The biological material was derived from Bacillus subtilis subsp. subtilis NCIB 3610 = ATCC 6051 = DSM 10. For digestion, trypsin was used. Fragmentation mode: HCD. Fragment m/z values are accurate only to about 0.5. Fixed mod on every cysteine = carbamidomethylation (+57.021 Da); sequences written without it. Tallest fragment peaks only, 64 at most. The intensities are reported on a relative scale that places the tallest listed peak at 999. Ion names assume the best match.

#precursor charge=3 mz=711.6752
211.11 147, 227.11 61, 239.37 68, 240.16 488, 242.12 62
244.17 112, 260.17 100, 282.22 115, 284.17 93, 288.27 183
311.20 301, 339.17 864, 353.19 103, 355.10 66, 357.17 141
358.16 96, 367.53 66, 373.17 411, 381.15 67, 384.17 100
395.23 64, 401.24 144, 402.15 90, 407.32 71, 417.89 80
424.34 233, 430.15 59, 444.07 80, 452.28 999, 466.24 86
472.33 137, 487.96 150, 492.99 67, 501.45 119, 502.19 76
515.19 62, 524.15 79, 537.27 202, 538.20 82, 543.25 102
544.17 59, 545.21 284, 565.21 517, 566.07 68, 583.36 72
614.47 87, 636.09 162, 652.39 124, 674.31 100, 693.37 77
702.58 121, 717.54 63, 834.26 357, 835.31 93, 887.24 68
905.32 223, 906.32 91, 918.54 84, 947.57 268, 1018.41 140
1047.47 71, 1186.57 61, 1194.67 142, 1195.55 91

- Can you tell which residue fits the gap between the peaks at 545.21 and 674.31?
  They sit 129.10 apart, and that matches glutamate (E) (residue mass 129.04).

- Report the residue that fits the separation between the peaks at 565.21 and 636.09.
  The spacing of 70.88 matches alanine (A), whose residue mass is 71.04.

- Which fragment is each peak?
  565.21 is b4, 834.26 is y7, 545.21 is y5, 905.32 is b8, 636.09 is b5, 401.24 is y3, 1018.41 is y9, 384.17 is y3-NH3 or b3-H2O, 674.31 is y6, 835.31 is y7 13C, 906.32 is b8 13C, 417.89 is b7²⁺ or y7²⁺, 502.19 is b9²⁺, 566.07 is b4 13C, 887.24 is b8-H2O, 1186.57 is b11

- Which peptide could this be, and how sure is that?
  YTHYAPTAPLAICEGSPER, probability 0.99

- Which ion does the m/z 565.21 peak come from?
  What appears at m/z 565.21 is b4, namely the first 4 residues (YTHY), charge 1+.

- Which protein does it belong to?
  Threonylcarbamoyl-AMP synthase (ywlC, P39153), residues 237 to 255.

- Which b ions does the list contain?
  b4, b5, b8, b9 and b11.